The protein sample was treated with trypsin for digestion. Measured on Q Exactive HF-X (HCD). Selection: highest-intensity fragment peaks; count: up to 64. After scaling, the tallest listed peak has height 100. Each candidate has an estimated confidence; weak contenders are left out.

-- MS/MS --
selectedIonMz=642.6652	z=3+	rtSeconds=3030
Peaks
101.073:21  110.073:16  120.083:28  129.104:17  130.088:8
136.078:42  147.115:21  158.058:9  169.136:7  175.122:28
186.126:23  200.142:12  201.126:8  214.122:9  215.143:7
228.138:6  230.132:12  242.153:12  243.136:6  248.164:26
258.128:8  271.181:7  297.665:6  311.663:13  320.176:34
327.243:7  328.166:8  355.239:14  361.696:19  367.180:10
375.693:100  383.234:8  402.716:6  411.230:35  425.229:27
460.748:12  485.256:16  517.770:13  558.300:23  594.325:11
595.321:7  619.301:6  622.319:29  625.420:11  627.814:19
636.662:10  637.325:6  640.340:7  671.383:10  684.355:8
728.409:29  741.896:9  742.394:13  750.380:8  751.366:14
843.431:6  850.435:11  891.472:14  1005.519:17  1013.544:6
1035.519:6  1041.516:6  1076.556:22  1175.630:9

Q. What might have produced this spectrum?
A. [-17.0265]-QFLNHQVANYGLFYTK
Confidence: 99%

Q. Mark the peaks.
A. 101.073 (imm(Q)), 110.073 (imm(H)), 120.083 (imm(F)), 129.104 (y1-H2O), 130.088 (y1-NH3), 136.078 (imm(Y)), 147.115 (y1), 248.164 (y2), 367.180 (b6-H2O++), 411.230 (y3), 558.300 (y4), 619.301 (b11-H2O++), 636.662 (p-H2O+++), 671.383 (y5), 728.409 (y6), 751.366 (b6), 850.435 (b7), 891.472 (y7), 1005.519 (y8), 1035.519 (b9), 1076.556 (y9), 1175.630 (y10)

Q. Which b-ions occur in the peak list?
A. b6, b7 and b9.

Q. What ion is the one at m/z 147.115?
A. m/z 147.115, ion y1, the last residue (K), charge 1+.

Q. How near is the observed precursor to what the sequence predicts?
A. A theoretical m/z of 642.6563 puts the error at +13.8 ppm.

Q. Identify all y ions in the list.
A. y1, y2, y3, y4, y5, y6, y7, y8, y9 and y10.